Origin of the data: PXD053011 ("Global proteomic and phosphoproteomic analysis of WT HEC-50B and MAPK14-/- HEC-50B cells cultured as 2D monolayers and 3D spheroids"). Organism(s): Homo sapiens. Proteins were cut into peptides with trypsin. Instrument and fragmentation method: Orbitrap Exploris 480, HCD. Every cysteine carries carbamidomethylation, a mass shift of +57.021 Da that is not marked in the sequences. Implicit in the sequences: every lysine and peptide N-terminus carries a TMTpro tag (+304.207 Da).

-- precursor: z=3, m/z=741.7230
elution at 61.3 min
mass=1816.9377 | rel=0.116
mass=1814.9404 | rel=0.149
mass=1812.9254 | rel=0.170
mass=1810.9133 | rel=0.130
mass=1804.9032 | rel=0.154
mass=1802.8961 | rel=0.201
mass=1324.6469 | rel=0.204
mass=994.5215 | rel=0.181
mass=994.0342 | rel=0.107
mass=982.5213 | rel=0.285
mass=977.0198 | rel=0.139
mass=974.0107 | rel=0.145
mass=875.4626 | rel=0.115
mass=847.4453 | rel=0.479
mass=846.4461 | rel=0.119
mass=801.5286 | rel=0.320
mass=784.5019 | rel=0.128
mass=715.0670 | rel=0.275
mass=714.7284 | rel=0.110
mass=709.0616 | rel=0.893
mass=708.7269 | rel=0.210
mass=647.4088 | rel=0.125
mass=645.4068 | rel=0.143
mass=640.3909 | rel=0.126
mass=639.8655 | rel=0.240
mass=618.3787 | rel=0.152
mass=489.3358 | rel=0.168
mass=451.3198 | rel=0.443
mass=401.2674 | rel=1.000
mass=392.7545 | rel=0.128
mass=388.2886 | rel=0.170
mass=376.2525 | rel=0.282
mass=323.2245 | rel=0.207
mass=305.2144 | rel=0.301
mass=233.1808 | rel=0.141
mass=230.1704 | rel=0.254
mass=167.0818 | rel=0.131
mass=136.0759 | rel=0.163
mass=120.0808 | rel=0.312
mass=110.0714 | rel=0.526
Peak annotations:
* 120.0808 = imm. F
* 305.2144 = whole tag
* 376.2525 = b1
* 392.7545 = y4-NH3++
* 401.2674 = y4++
* 451.3198 = y1
* 489.3358 = b2
* 618.3787 = b3
* 639.8655 = y8-H3PO4++
* 709.0616 = precursor-H3PO4+++
* 784.5019 = y4-NH3
* 801.5286 = y4
* 847.4453 = b5
* 875.4626 = y12-H3PO4++
* 994.5215 = b6
* 1324.6469 = b9-H3PO4
Peptide call: ALENDFFNS[Phospho]PPRK
Conf.: high
Formula: C85[13C]14H154N21[15N]4O30P
Calculated mass: 2222.1382 Da
Error: +4.0 ppm
Explained intensity: 55%
Backbone bonds with an ion: 7 of 12
Precursor neutral mass: 2222.147 Da